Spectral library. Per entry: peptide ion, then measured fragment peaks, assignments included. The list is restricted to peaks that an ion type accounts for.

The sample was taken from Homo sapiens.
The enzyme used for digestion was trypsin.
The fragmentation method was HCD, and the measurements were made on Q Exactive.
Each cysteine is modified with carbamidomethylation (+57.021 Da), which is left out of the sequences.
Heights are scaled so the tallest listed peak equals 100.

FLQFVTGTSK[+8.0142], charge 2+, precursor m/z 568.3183
101.071	24	imm. Q
120.081	100	imm. F
233.165	81	a2+
242.155	13	y2+
261.160	21	b2+
389.220	10	b3+
400.229	10	y4+
429.234	17	y8-H2O++
501.279	35	y5+
600.342	22	y6+
747.409	44	y7+
857.449	10	y8-H2O+
858.443	20	y8-NH3+
875.461	21	y8+
Assignment confidence: firm, 99%

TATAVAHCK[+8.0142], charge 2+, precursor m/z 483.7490
137.117	7	y1-H2O+
145.097	100	a2+
173.093	56	b2+
256.129	14	b3-H2O+
274.141	10	b3+
315.158	16	y2+
397.707	13	y7++
424.217	10	y8-H2O++
452.216	20	y3+
523.256	35	y4+
622.324	29	y5+
693.355	28	y6+
794.407	40	y7+
Assignment confidence: firm, 99%